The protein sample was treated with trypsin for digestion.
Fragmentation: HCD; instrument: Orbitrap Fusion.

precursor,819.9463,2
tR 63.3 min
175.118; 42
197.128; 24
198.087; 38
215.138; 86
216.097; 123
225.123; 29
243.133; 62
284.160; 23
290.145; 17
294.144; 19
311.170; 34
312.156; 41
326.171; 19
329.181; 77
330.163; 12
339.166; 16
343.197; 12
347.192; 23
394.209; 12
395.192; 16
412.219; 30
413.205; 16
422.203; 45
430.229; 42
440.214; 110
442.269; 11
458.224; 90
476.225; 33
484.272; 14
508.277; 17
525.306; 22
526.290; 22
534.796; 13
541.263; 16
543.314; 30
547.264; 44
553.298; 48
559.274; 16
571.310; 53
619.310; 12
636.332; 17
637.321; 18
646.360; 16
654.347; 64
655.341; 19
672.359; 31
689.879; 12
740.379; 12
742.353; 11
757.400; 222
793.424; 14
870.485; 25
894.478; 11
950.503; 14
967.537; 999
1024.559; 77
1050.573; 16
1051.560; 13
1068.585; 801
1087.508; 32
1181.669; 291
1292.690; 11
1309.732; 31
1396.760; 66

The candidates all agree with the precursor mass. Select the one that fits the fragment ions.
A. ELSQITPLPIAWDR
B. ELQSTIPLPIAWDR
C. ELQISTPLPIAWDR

(A)
The matched b and y ions number 18 for A, 14 for B and 14 for C.

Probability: 99%
Peak labels: y8+ (967.54), y9+ (1068.59), y10+ (1181.67), y6+ (757.40), internal-SQ (216.10), b4-H2O+ (440.21), b4+ (458.22), a2+ (215.14), internal-LSQ (329.18), y12+ (1396.76), b6-H2O+ (654.35), b2+ (243.13), b5+ (571.31), b5-H2O+ (553.30), y4+ (547.26), y1+ (175.12), a4+ (430.23), b3-H2O+ (312.16), internal-SQ-H2O (198.09), internal-LSQ-H2O (311.17), y3+ (476.23), b6+ (672.36), y11+ (1309.73), a5+ (543.31), b2-H2O+ (225.12), y7+ (870.49), y2+ (290.15), y11-H2O++ (646.36), y9-H2O+ (1050.57), y8++ (484.27), y8-NH3+ (950.50), y9-NH3+ (1051.56), y9++ (534.80), internal-QIT (343.20), b3+ (330.16), y6-NH3+ (740.38), y12-H2O++ (689.88), y11-NH3+ (1292.69), internal-LSQI (442.27)